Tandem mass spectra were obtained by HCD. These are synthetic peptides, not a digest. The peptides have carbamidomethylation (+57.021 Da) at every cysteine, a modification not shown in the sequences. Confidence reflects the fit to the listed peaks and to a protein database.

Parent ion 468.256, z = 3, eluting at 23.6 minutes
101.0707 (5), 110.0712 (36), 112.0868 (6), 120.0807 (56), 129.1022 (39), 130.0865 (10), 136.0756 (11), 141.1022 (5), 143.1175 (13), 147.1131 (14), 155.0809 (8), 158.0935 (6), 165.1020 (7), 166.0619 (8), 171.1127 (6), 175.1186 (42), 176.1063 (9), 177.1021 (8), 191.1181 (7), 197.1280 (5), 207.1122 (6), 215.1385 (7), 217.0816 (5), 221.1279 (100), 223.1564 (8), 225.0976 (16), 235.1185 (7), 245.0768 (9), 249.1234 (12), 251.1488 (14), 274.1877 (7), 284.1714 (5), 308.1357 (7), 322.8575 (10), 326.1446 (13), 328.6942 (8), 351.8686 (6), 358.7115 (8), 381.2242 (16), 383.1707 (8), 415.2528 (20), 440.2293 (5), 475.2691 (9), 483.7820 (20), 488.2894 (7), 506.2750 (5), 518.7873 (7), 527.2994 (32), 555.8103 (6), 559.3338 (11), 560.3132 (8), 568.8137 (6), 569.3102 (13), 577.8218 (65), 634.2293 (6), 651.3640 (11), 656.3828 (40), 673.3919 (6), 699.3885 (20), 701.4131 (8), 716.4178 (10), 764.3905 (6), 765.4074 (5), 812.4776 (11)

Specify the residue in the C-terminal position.
The residue is arginine (R).

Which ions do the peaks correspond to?
101.0707 = immonium Q | 110.0712 = immonium H | 112.0868 = immonium R-NH3 | 120.0807 = immonium F | 143.1175 = int. GL-CO | 158.0935 = y(1)-NH3 | 171.1127 = int. GL | 175.1186 = y(1) | 221.1279 = a(2) | 223.1564 = int. HL-CO | 225.0976 = int. SH | 249.1234 = b(2) | 251.1488 = int. HL | 308.1357 = int. TSH-H2O | 326.1446 = int. TSH | 351.8686 = y(9)+++ | 358.7115 = y(6)++ | 415.2528 = y(7)++ | 475.2691 = y(8)-NH3++ | 483.7820 = y(8)++ | 518.7873 = y(9)-NH3++ | 527.2994 = y(9)++ | 568.8137 = y(10)-H2O++ | 569.3102 = y(10)-NH3++ | 577.8218 = y(10)++ | 651.3640 = y(11)++ | 699.3885 = y(6)-NH3 | 716.4178 = y(6) | 812.4776 = y(7)-NH3

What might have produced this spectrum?
TFTSHLSQGLRR
Estimated probability: 99%
Could also be: none found